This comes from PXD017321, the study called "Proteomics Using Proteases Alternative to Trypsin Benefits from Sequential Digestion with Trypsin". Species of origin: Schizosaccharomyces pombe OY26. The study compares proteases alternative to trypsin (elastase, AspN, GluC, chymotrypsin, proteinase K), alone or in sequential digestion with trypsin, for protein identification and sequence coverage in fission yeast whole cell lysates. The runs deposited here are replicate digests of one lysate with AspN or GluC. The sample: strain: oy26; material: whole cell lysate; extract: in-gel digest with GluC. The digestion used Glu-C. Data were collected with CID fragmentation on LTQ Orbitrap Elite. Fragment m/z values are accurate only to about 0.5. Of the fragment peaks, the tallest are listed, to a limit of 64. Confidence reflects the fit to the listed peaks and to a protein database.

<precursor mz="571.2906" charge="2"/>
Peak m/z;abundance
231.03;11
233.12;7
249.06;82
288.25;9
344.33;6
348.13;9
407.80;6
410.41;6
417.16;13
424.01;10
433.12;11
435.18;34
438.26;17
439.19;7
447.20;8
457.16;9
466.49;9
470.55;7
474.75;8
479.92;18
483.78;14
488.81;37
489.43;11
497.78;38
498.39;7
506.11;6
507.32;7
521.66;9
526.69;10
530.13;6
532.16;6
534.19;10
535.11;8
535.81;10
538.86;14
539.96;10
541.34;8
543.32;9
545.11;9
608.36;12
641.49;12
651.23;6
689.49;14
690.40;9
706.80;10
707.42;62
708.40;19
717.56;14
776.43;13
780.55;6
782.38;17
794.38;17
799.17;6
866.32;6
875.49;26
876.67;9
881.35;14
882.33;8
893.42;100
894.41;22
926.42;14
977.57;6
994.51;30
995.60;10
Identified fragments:
y2	249.06
y3	348.13
y4	435.18
y5	534.19
y8	926.42
b3	344.33
b5	608.36
b6	707.42
b7	794.38
b8	893.42
b8^2	447.20
b9	994.51
b9^2	497.78
y2-H2O	231.03
b7-H2O	776.43
b8-H2O	875.49
b9-NH3	977.57
y4-H2O or a4	417.16
b6 isotope	708.40
b8-H2O isotope	876.67
b8 isotope	894.41
b9 isotope	995.60
Possible sequences:
* NTKTYVSVTE 0.99
Monoisotopic mass: 1140.5663 Da
Mass error: +0.3 ppm
Explained intensity: 56%
Cleavages seen: 7 of 9
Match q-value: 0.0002